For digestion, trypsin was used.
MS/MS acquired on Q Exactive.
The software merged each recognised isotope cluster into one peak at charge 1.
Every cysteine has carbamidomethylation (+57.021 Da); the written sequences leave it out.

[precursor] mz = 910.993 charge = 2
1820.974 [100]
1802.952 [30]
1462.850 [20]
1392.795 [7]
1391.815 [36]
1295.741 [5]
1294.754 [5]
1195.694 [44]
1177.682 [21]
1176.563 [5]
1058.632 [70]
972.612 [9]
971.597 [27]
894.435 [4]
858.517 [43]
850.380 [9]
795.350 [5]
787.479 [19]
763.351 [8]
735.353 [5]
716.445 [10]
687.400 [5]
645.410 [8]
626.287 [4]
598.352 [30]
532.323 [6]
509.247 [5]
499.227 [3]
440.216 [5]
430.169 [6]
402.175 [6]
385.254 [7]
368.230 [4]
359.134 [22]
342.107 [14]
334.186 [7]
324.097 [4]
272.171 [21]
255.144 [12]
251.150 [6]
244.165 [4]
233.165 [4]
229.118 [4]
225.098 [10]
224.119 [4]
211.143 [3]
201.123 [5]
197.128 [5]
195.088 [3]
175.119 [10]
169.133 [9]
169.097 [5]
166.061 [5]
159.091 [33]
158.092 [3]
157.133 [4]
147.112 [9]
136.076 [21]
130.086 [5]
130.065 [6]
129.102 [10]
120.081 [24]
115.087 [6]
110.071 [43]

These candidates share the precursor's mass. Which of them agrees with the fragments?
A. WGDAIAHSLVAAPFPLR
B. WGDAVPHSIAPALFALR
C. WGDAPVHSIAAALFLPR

The answer is WGDAPVHSIAAALFLPR, option C. Totals of matched b and y ions: 7 for A, 14 for B and 21 for C.

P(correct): 99%
Peak assignments:
ion	m/z
precursor	1820.974
y10	1058.632
y11	1195.694
immonium H	110.071
y8	858.517
y13	1391.815
immonium W	159.091
y11^2	598.352
y9	971.597
immonium F	120.081
b3	359.134
y2	272.171
y11-H2O	1177.682
y14	1462.850
y7	787.479
y2-NH3	255.144
y6	716.445
y1	175.119
HS internal	225.098
b8	850.380
PV-CO internal	169.133
y5	645.410
b7	763.351
PVH internal	334.186
y3	385.254
b4	430.169
y4	532.323
a4	402.175
a7	735.353
y13-H2O^2	687.400
AP internal	169.097
PV internal	197.128
b12	1176.563
y12	1294.754
SI internal	201.123
y3-NH3	368.230
b6	626.287
y1-NH3	158.092
LP internal	211.143